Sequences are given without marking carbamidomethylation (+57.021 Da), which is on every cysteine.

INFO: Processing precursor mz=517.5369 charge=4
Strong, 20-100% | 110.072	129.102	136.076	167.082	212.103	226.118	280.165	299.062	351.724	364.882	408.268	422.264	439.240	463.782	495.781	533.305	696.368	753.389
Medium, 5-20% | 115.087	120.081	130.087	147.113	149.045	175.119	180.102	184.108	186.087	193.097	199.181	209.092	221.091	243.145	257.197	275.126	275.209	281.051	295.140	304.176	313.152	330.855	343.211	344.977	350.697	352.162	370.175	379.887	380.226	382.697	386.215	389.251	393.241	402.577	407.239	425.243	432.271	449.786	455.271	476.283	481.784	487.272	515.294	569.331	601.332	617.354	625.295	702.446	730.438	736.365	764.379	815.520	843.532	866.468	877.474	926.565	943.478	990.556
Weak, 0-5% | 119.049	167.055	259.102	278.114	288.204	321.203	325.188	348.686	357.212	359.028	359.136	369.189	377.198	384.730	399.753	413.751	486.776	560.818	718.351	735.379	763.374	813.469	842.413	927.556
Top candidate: RFKGQILM(ox)PNIGYGSNKK (high, 99%)
Modified residues: oxidation on M8
Chemical formula: C92H151N27O25S
Matched intensity: 42%
Explained peaks: 120.081 (immonium F); 129.102 (y1-H2O); 130.087 (y1-NH3); 136.076 (immonium Y); 147.113 (y1); 257.197 (y2-H2O); 259.102 (int GSN); 275.209 (y2); 278.114 (int GYG); 304.176 (b2); 325.188 (int PNI); 330.855 (b8^3); 348.686 (y6^2); 357.212 (b6-NH3^2); 359.136 (int M(ox)PN); 377.198 (y7^2); 389.251 (y3); 413.751 (b7-NH3^2); 422.264 (b7^2); 432.271 (b3); 476.283 (y4); 486.776 (b8-H2O^2); 487.272 (b8-NH3^2); 495.781 (b8^2); 515.294 (y5-H2O); 533.305 (y5); 601.332 (b10^2); 617.354 (b5); 696.368 (y6); 702.446 (a6); 730.438 (b6); 735.379 (y7-H2O); 736.365 (y7-NH3); 753.389 (y7); 815.520 (a7); 843.532 (b7); 866.468 (y8); 990.556 (b8)

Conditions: Sample source (organism): Homo sapiens. The protein sample was treated with trypsin for digestion. The method of fragmentation was HCD.